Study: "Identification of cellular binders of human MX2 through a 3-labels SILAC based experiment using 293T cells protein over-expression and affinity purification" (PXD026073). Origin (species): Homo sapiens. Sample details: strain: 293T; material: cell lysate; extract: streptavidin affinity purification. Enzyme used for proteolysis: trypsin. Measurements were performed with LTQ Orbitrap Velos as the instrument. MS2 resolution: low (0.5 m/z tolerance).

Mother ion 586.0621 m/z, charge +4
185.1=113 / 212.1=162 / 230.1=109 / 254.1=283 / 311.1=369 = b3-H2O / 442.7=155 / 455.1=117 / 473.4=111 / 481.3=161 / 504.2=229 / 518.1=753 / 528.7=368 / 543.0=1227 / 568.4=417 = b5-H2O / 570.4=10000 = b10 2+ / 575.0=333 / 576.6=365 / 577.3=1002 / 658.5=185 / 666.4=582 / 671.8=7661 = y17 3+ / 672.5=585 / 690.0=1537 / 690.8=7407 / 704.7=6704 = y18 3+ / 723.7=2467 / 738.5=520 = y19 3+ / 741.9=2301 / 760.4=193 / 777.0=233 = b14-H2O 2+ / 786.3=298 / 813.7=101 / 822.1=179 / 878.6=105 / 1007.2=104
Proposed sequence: [Carbamidomethyl]-ATVPC[Carbamidomethyl]LAEKLTSELITHIC[Carbamidomethyl]K
Confidence in the match: more likely than not, 80%
Lower-ranked matches: none of these - less likely, 20%